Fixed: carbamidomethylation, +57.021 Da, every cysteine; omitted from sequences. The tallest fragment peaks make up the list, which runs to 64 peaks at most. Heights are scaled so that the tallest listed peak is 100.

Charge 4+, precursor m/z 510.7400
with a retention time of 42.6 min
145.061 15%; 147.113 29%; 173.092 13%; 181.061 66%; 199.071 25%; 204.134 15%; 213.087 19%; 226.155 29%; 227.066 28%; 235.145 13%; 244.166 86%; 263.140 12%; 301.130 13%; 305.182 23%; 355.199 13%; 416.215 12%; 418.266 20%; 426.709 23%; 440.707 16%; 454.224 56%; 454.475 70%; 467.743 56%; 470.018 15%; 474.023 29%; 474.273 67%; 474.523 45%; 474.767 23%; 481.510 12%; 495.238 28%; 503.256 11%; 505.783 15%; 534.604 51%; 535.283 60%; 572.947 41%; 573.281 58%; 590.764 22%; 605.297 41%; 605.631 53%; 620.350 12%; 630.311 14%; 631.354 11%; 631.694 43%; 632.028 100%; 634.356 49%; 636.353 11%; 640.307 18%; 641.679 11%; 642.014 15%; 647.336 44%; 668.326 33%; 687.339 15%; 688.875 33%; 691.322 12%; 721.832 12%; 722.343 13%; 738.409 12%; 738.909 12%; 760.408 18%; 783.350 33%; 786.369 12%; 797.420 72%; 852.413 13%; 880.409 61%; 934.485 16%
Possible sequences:
#1 [Gln->pyro-Glu]-QDPDSRTWHHYVYQPK | firm
Chemical formula: C93H126N26O27; Error: +1.1 ppm; Matched intensity: 43%; Cleavages seen: 9 of 15; Species: Homo sapiens; Observed mass: 2038.931 Da
Ion assignments:
145.061 15% (n/a); 147.113 29% (y1); 173.092 13% (n/a); 181.061 66% (n/a); 199.071 25% (a2); 204.134 15% (n/a); 213.087 19% (n/a); 226.155 29% (y2-H2O); 227.066 28% (b2); 235.145 13% (n/a); 244.166 86% (y2); 263.140 12% (n/a); 301.130 13% (n/a); 305.182 23% (n/a); 355.199 13% (y3-NH3); 416.215 12% (n/a); 418.266 20% (n/a); 426.709 23% (n/a); 440.707 16% (n/a); 454.224 56% (y14⁴⁺); 454.475 70% (y14⁴⁺ iso1); 467.743 56% (y7²⁺); 470.018 15% (n/a); 474.023 29% (n/a); 474.273 67% (n/a); 474.523 45% (n/a); 474.767 23% (n/a); 481.510 12% (n/a); 495.238 28% (n/a); 503.256 11% (n/a); 505.783 15% (n/a); 534.604 51% (y12³⁺); 535.283 60% (y4); 572.947 41% (y13³⁺); 573.281 58% (y13³⁺ iso1); 590.764 22% (n/a); 605.297 41% (y14³⁺); 605.631 53% (y14³⁺ iso1); 620.350 12% (n/a); 630.311 14% (n/a); 631.354 11% (n/a); 631.694 43% (n/a); 632.028 100% (n/a); 634.356 49% (y5); 636.353 11% (n/a); 640.307 18% (n/a); 641.679 11% (n/a); 642.014 15% (n/a); 647.336 44% (n/a); 668.326 33% (n/a); 687.339 15% (n/a); 688.875 33% (n/a); 691.322 12% (n/a); 721.832 12% (n/a); 722.343 13% (n/a); 738.409 12% (n/a); 738.909 12% (n/a); 760.408 18% (n/a); 783.350 33% (n/a); 786.369 12% (n/a); 797.420 72% (y6); 852.413 13% (n/a); 880.409 61% (n/a); 934.485 16% (y7)

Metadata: The sample originates from Homo sapiens. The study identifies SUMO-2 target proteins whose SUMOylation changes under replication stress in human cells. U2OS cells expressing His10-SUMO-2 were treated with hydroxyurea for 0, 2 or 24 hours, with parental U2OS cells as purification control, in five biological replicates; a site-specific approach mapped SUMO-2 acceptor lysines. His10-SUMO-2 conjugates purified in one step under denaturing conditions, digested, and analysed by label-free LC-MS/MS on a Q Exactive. Sample details: strain: U2OS; treatment: hydroxyurea; time: 24 h; extract: His10-SUMO-2 conjugate purification (denaturing). Digestion protease: trypsin. Ions fragmented via HCD.